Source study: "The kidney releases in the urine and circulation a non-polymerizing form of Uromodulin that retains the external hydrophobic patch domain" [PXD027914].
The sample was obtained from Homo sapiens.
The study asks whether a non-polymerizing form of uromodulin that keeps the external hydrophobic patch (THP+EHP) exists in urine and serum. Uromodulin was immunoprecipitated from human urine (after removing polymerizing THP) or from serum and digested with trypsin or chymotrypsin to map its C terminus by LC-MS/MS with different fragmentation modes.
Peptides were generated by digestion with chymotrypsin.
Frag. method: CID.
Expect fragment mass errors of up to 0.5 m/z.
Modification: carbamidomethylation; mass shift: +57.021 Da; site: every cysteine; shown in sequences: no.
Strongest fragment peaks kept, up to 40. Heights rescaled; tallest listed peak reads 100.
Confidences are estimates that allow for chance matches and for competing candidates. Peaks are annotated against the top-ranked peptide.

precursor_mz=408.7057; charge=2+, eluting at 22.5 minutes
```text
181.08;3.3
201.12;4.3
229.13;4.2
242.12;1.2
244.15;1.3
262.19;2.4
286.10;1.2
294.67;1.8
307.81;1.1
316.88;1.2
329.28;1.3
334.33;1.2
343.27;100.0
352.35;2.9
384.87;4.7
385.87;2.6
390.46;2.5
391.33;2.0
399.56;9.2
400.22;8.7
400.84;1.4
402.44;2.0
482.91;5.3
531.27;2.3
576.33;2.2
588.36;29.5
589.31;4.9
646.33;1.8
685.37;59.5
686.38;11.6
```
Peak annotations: y5 = 531.27, y6 +G = 588.36, y7 +P = 685.37, b2 +MP = 229.13, a2 = 201.12, y7^2+ or b7^2+ = 343.27, prec-H2O^2+ = 399.56, y6 isotope = 589.31, y7 isotope = 686.38
Top candidate: MPGERGGL
ID confidence: 60%
Lower-ranked matches: MPGGRDAL (30%)
Different peptides fit this precursor.